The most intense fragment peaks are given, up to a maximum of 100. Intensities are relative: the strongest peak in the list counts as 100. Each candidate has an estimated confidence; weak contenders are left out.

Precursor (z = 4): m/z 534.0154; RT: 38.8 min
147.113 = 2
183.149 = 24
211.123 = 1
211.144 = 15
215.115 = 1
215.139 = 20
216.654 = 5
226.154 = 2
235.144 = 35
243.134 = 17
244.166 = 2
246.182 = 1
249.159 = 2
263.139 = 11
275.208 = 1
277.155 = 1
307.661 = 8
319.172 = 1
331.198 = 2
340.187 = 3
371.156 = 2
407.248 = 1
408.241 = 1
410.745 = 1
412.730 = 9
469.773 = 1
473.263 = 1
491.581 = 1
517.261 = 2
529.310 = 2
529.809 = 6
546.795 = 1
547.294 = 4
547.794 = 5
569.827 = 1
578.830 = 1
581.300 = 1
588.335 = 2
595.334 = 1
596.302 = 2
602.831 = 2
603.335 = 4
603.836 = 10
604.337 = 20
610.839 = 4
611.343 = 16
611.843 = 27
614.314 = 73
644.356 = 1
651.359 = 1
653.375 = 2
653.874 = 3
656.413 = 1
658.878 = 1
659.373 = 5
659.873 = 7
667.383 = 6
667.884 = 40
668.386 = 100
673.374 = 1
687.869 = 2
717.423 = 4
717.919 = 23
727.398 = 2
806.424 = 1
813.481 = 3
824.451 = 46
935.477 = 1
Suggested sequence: LGSDGAEESMETLPKPSEKK (confidence 0.90)
Modified residues: none
Calculated mass: 2132.0307 Da
Share of listed intensity explained: 2%
What each peak is:
147.113,y1
275.208,y2
407.248,y7++
569.827,y10-H2O++
578.830,y10++
588.335,y5
644.356,y11++
687.869,y12++
813.481,y7
Apparently also in the isolation window: IEPIPGESPK (2+, m/z 533.79): b2 243.134, y2 244.166, y3 331.198, b3 340.187, y5 517.261, y6 614.314, y7 727.398, y8 824.451

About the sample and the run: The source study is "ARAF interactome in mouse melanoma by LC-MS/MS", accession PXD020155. The sample analysed here came from Mus musculus. Conditions of this sample: strain: NRAS-mutated mouse melanoma cells; material: cultured melanoma cells; medium: HAM F-12 with 10% fetal bovine serum; extract: anti-ARAF immunoprecipitation, on-bead tryptic digest. The proteins had been digested by trypsin. Which instrument and fragmentation? Q Exactive HF-X and HCD.